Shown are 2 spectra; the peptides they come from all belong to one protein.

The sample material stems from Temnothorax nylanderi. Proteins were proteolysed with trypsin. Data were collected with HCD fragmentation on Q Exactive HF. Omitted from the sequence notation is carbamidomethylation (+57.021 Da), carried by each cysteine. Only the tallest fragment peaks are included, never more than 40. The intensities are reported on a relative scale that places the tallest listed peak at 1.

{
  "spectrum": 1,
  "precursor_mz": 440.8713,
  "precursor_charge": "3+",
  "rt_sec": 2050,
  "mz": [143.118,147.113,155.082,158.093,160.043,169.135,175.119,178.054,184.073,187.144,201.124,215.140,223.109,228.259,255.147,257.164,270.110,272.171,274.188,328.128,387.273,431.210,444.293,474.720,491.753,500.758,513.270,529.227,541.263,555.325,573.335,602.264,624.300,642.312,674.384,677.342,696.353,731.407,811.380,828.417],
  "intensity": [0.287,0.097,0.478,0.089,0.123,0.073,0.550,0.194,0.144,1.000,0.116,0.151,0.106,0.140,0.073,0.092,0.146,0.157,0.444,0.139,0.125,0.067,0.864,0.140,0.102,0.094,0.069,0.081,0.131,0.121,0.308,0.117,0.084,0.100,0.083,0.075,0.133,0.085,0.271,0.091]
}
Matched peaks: y1-17 158.093; y1 175.119; a2 201.124; y2-17 255.147; y2 272.171; y7^2 474.720; y10-18^2 602.264; y5 696.353; y6 811.380
First choice: VEGSHDNFYPR
Probability: 0.99

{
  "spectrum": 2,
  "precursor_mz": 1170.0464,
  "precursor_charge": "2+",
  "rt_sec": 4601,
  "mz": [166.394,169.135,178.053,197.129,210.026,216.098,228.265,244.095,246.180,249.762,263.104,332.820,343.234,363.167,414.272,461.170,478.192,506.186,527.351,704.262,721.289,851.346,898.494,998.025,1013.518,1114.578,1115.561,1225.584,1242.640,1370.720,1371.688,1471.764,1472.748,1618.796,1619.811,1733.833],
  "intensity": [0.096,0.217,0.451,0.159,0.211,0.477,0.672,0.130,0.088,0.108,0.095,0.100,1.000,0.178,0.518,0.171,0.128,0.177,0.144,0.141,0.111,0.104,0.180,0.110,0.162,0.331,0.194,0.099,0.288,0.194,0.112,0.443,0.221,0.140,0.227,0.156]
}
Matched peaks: int. PV-28 169.135; int. PV 197.129; b2 216.098; int. DQ 244.095; y2 246.180; int. FD 263.104; y3 343.234; b3 363.167; y4 414.272; b4-17 461.170; b4 478.192; int. FDQD 506.186; y5 527.351; b6-17 704.262; b6 721.289; y8 898.494; y9 1013.518; y10 1114.578; y11-17 1225.584; y11 1242.640; y13 1471.764; y14 1618.796; y14 M+1 1619.811; y15 1733.833
First choice: TNFDQDFTQQTDQDQLAPVK
Probability: 0.99

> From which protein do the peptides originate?
Uncharacterized protein LOC112460921 isoform X1 (LOC112460921, A0A6J1QGY0, Temnothorax curvispinosus).

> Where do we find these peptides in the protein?
TNFDQDFTQQTDQDQLAPVK (1122-1141), VEGSHDNFYPR (1257-1267).

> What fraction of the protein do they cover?
The peptides cover 31 of the 1490 residues, i.e. 2%.